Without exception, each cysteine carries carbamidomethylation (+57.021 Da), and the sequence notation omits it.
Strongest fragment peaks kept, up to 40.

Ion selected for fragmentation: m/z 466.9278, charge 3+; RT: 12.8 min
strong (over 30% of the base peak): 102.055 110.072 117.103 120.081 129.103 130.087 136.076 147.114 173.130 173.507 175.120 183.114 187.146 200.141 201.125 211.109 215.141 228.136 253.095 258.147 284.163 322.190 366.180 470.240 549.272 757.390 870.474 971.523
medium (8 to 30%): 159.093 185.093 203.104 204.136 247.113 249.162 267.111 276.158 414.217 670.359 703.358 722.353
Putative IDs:
1. VQVTTLSSIHEGK, probability 99%
Modifications: none
Monoisotopic mass: 1397.7514 Da
Precursor mass error: +7.2 ppm
Cleavages seen: 8 of 12
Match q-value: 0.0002
Protein: Altered inheritance of mitochondria protein 9, mitochondrial (AIM9, P40053)
Location: 139-151
Neutral mass: 1397.762 Da
Order not fixed by the main ion series: V1-Q2, V3-T4, S8-I9, H10-E11
Fragment matches:
147.114,y1
204.136,y2
470.240,y4
670.359,y6
757.390,y7
870.474,y8
971.523,y9
228.136,b2
129.103,y1-H2O
130.087,y1-NH3
211.109,b2-NH3
200.141,a2
102.055,Imm-E
110.072,Imm-H

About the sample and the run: Sample origin: Saccharomyces cerevisiae. The sample: method: nano C18 LC, Orbitrap Fusion DDA, label-free. Digestion of the proteins employed trypsin. Fragmentation by HCD.